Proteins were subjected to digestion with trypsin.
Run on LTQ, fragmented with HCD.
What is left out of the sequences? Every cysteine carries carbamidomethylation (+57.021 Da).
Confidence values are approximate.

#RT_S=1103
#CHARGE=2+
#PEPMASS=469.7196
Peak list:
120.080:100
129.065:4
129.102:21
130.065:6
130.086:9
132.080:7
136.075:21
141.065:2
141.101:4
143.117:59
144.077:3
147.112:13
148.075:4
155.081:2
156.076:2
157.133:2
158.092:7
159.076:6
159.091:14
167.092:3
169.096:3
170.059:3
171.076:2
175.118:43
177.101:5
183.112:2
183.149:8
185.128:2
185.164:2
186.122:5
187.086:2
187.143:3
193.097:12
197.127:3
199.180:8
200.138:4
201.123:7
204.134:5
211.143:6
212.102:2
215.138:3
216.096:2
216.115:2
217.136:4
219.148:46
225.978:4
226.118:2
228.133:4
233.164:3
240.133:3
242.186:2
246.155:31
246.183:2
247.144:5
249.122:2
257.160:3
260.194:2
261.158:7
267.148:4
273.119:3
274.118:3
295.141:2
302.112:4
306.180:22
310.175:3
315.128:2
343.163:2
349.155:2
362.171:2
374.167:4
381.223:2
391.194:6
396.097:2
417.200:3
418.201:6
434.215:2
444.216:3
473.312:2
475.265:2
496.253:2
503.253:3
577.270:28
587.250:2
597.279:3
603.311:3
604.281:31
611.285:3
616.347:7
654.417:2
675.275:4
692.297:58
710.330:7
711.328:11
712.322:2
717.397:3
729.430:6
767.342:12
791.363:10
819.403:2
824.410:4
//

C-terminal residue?
It is arginine (R).

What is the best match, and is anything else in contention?
FVDWTDR [secure]

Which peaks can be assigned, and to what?
120.080,immonium F
158.092,y1-NH3
159.091,immonium W
175.118,y1
219.148,a2
247.144,b2
273.119,y2-NH3
274.118,DW-CO internal
302.112,DW internal
362.171,b3
374.167,y3-NH3
391.194,y3
577.270,y4
675.275,y5-NH3
692.297,y5
791.363,y6

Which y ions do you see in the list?
y1, y3, y4, y5 and y6.

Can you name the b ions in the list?
b2 and b3.

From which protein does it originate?
Beta-ketoacyl-[acyl-carrier-protein] synthase III, chloroplastic (At1g62640, P49243), residues 212 to 218 (not unique: other genes encoding it, 2).